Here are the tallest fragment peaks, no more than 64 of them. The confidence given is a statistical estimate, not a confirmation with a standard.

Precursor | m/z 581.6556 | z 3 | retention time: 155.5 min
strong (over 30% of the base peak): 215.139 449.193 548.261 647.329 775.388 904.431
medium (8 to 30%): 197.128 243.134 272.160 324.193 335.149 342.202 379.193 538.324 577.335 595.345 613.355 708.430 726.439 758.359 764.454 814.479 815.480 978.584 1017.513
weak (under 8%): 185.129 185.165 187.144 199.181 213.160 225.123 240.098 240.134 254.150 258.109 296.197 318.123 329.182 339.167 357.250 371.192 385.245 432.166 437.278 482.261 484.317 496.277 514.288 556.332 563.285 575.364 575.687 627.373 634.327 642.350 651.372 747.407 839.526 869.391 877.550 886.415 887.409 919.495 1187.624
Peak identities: 185.165 internal-IV-CO, 213.160 internal-IV, 215.139 a2, 225.123 b2-H2O, 240.098 internal-EQ-H2O, 243.134 b2, 254.150 internal-LTG-H2O, 258.109 internal-EQ, 272.160 internal-LTG, 318.123 y2-NH3, 324.193 b3-H2O, 335.149 y2, 342.202 b3, 371.192 internal-LEQ, 385.245 internal-LTGI, 432.166 y3-NH3, 437.278 b4-H2O, 449.193 y3, 538.324 b5-H2O, 548.261 y4, 556.332 b5, 595.345 b6-H2O, 613.355 b6, 647.329 y5, 708.430 b7-H2O, 726.439 b7, 758.359 y6-NH3, 775.388 y6, 839.526 b8, 886.415 y7-H2O, 887.409 y7-NH3, 904.431 y7, 1017.513 y8, 1187.624 y10
Best match: Q(+0.98)IVLTGILEQVVNC(+57.02)R
Match probability: 99%
Other candidates: -
Modifications: deamidation on Q1 and carbamidomethylation on C14; Molecular formula: C75H131N21O24S; Monoisotopic mass: 1741.9397 Da; Matched intensity: 75%; Cleavages seen: 11 of 14; Species: Homo sapiens; Measured neutral mass: 1741.945 Da

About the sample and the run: Organism of origin: Homo sapiens. Experimental condition: run type: fraction series; material: cell lysate tryptic digest; method: 2D SCX-RP UHPLC-MS/MS, long gradients; fraction: SCX 20 mM salt step. Peptides were generated by digestion with trypsin. Fragmentation type: HCD.